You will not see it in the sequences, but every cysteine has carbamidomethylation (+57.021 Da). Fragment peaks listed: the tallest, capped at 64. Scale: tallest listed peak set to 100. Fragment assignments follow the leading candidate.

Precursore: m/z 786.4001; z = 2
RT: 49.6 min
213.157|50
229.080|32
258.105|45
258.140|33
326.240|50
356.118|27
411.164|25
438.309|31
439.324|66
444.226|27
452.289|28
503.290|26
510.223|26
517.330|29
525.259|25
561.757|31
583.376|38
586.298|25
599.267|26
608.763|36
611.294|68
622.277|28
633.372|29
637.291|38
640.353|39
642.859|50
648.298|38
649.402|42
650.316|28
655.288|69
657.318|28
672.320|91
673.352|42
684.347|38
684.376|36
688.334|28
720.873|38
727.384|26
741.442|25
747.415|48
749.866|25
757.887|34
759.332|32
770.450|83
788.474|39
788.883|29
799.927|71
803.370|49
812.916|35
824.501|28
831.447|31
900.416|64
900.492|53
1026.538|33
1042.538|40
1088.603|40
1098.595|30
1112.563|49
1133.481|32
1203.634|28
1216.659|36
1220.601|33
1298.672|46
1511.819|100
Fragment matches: y6 at 672.32, y7 at 803.37, y11 at 1133.48, b2 at 213.16, b3 at 326.24, b4 at 439.32, b6 at 583.38, b9 at 900.49, b11 at 1112.56, y2-H2O at 258.11, y6-NH3 at 655.29
Top hit: VIILGSGEMPDIAQE
Match probability: 0.99
Mods: none; Error: -3.6 ppm; Explained intensity: 23%; Bonds covered: 7 of 14; Species: Caulobacter vibrioides; Order not fixed by the main ion series: V1-I2, G5-S6, G7-E8, P10-D11, I12-E15

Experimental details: In terms of species, the sample is from Caulobacter vibrioides NA1000. Conditions of this sample: strain: NA1000; medium: PYE. Proteins were cut into peptides with trypsin. Data were collected on timsTOF Pro.